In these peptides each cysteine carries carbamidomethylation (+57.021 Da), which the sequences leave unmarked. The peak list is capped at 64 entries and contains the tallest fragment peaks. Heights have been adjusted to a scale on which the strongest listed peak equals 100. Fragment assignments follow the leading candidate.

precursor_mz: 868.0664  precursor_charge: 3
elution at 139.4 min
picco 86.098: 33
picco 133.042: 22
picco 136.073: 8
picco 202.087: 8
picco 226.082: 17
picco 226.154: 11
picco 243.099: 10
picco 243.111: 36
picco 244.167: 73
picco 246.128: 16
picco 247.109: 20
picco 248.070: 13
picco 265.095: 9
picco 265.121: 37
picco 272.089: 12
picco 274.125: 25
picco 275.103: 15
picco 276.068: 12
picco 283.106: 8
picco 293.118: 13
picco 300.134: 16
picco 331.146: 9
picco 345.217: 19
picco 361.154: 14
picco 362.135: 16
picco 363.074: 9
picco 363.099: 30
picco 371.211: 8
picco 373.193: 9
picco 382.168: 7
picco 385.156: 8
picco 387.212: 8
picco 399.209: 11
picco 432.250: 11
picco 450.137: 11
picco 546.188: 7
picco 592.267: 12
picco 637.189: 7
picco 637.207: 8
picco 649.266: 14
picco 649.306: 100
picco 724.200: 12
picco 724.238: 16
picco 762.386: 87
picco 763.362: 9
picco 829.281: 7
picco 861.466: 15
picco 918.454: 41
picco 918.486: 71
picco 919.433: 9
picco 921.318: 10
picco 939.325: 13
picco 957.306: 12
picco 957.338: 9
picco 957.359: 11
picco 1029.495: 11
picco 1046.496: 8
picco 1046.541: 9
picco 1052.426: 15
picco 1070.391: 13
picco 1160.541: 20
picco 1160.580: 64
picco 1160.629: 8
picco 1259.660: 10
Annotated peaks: 244.167 = y2 +PK, 345.217 = y3 +T, 432.250 = y4 +S, 649.306 = y6 +GC, 762.386 = y7 +L, 861.466 = y8 +V, 918.486 = y9 +G, 1046.541 = y10 +Q, 1160.580 = y11 +N, 1259.660 = y12 +V, 293.118 = b2 +EY, 829.281 = b7, 957.338 = b8 +Q, 226.154 = y2-H2O, 373.193 = y7-NH3++, 1029.495 = y10-NH3, 275.103 = b2-H2O, 362.135 = b3-H2O, 637.189 = b5-H2O, 724.238 = b6-H2O, 939.325 = b8-H2O, 1052.426 = b9-H2O, 265.121 = a2, 243.111 = internal NQ, 246.128 = internal LC-CO, 248.070 = internal SC, 274.125 = internal LC, 276.068 = internal CD, 300.134 = internal NQG, 331.146 = internal LGC, 363.099 = internal SCD, 387.212 = internal LCL, 399.209 = internal VNQG, 450.137 = internal SCDS, 86.098 = imm(L/I), 133.042 = imm(C(cam)), 136.073 = imm(Y)
Match: EYSCDSSQLCLVNQGVLGCSTPK
Reliability: almost certain
PTMs: only the fixed ones
Formula: C106H172N30O40S3
Monoisotopic mass: 2601.1509 Da
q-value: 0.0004
Measured neutral mass: 2601.177 Da

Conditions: This one is from Xenopus laevis. The peptides come from proteins digested with trypsin.